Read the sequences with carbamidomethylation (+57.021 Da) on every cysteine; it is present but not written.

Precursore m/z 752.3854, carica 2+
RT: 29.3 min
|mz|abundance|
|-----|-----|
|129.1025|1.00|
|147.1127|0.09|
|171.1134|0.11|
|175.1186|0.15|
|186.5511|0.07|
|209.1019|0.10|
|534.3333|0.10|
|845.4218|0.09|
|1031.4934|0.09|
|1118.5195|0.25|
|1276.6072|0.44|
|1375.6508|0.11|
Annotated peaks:
m/z 175.1186: y1
m/z 845.4218: y7
m/z 1031.4934: y9
m/z 1118.5195: y10
m/z 1276.6072: y12
m/z 1375.6508: y13
Ranked matches:
1) KVSASADDDEVVLR (prob. 90%)
Mods: none | Molecular formula: C62H106N18O25 | Monoisotopic mass: 1502.7577 Da | Source protein: Polyketide synthase type I (MXAN_4300, Q1D4E8) | Stretches of unproven order: S3-A4, A6-D7, D8-L13

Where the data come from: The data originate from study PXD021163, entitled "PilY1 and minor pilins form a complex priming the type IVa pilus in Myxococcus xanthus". The sample under study is from Myxococcus xanthus DK 1622. Recorded for this sample: strain: DK1622 derivative. The protease here was trypsin. These spectra were measured on Q Exactive.